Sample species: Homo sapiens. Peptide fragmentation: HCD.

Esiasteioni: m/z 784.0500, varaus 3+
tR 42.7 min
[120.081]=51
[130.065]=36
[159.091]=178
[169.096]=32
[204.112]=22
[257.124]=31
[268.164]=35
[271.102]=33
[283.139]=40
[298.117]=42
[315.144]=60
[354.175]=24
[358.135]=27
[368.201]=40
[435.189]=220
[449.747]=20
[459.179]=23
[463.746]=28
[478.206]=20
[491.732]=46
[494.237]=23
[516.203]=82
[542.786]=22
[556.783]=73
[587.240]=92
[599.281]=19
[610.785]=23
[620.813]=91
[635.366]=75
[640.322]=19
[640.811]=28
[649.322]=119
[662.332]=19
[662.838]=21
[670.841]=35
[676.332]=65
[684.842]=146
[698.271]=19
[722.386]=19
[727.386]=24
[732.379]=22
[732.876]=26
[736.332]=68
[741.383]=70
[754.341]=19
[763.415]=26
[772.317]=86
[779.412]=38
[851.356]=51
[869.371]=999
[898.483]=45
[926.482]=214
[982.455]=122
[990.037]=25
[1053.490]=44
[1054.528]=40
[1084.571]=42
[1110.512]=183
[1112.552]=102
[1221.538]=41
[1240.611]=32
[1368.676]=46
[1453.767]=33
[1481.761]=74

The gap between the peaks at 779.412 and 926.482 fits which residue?
With a residue mass of 147.068, phenylalanine (F) matches the gap of 147.070.

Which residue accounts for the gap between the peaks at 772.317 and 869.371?
The peaks are 97.054 apart, matching proline (P) with residue mass 97.053.

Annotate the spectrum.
{"y2+ +HD": 271.10, "y3+ +S": 358.14, "y4+ +T": 459.18, "y5+ +G": 516.20, "y6+ +A": 587.24, "y8+ +GQ": 772.32, "y9+ +P": 869.37, "y9++": 435.19, "y10+ +L": 982.46, "y10++": 491.73, "y11+ +A": 1053.49, "y12+ +G": 1110.51, "b4+": 368.20, "b7+ +PAV": 635.37, "b8+ +S": 722.39, "b9+ +G": 779.41, "b10+ +F": 926.48, "b10++": 463.75, "b11+ +W": 1112.55, "b11++": 556.78, "b12+ +Q": 1240.61, "b12++": 620.81, "b13++ +G": 649.32, "b14+ +A": 1368.68, "b14++": 684.84, "b15+ +L": 1481.76, "b15++": 741.38, "y7-NH3+": 698.27, "y9-H2O+": 851.36, "y13-NH3+": 1221.54, "y13-H2O++": 610.79, "b13-H2O++": 640.32, "b13-NH3++": 640.81, "b14-NH3++": 676.33, "b15-H2O++": 732.38, "b15-NH3++": 732.88, "a10+": 898.48, "a11+": 1084.57, "a15+": 1453.77, "int PA": 169.10, "int QGA": 257.12, "int PAV": 268.16, "int PGQ": 283.14, "int WQ": 315.14, "int PGQA": 354.18, "int SGFW": 478.21, "Imm-F": 120.08, "Imm-W": 159.09}

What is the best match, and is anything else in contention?
1. GPGRPAVSGFWQGALPGQAGTSHD, 99%

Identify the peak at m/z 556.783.
For m/z 556.783, the assignment is b11++: the first 11 residues (GPGRPAVSGFW), charge 2+.

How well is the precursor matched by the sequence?
Compared with the calculated m/z (784.0490), the error amounts to +1.3 ppm.

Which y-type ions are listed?
y2, y3, y4, y5, y6, y8, y9, y10, y11 and y12.